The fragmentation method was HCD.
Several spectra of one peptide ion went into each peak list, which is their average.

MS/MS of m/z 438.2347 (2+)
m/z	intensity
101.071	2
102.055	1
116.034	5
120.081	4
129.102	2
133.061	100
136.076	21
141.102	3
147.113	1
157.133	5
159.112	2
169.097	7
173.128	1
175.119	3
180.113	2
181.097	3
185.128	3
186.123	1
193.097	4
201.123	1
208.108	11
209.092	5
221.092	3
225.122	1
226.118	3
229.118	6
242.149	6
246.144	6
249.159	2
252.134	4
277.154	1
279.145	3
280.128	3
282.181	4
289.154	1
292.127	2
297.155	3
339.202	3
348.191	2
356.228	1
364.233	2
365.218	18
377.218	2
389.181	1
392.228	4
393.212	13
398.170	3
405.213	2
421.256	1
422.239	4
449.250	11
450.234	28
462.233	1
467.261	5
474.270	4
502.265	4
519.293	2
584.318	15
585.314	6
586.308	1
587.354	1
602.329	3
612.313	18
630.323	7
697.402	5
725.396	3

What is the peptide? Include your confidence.
QPALGYLN
Chance of being right: 99%
Also possible: none

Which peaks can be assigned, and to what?
a(1): 101.071
y(1)-NH3: 116.034
y(1): 133.061
Y immonium: 136.076
internal-PA-CO: 141.102
internal-AL-CO: 157.133
internal-PA: 169.097
internal-AL: 185.128
internal-GY-CO: 193.097
b(2)-H2O: 208.108
b(2)-NH3: 209.092
internal-GY: 221.092
b(2): 226.118
y(2)-NH3: 229.118
internal-ALG: 242.149
y(2): 246.144
internal-YL-CO: 249.159
internal-YL: 277.154
b(3)-H2O: 279.145
b(3)-NH3: 280.128
internal-PAL: 282.181
b(3): 297.155
internal-PALG: 339.202
b(4)-H2O: 392.228
b(4)-NH3: 393.212
internal-ALGY: 405.213
b(5)-H2O: 449.250
b(5)-NH3: 450.234
b(5): 467.261
internal-PALGY: 502.265
a(6): 602.329
b(6)-H2O: 612.313
b(6): 630.323
b(7)-H2O: 725.396

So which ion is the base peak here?
m/z 133.061 is due to y(1), that is, the last residue (N), charge 1+.

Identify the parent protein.
Small ribosomal subunit protein uS7 (rpsG, P02359), residues 172 to 179.

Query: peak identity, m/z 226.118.
m/z: 226.118 | Ion: b(2) | Description: the first 2 residues (QP), charge 1+

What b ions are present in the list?
b2, b3, b5 and b6.